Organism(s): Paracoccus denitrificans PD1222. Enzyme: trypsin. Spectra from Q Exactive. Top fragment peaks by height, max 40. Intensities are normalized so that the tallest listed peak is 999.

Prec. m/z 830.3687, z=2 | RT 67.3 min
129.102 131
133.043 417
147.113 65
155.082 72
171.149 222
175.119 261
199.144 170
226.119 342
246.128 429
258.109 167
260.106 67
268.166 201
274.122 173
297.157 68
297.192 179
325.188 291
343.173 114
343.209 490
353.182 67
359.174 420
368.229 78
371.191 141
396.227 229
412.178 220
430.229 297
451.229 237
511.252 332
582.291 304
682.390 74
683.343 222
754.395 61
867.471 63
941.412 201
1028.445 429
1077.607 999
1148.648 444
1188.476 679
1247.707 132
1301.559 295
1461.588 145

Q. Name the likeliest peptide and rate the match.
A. VVC(+57.02)IC(+57.02)SGGNFDFER, probability 99%

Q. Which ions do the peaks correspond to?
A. 175.12 [y1] | 451.23 [y3] | 941.41 [y8] | 1028.45 [y9] | 1188.48 [y10] | 1301.56 [y11] | 1461.59 [y12] | 199.14 [b2] | 359.17 [b3] | 171.15 [a2] | 133.04 [immonium C(cam)]
Apparently also in the isolation window: ADPGAVAPILAPAGDPAR/2 at m/z 829.95, with 343.21 [y3] | 511.25 [b6] | 582.29 [b7] | 683.34 [y7] | 867.47 [y9] | 1077.61 [y11] | 1148.65 [y12] | 1247.71 [y13]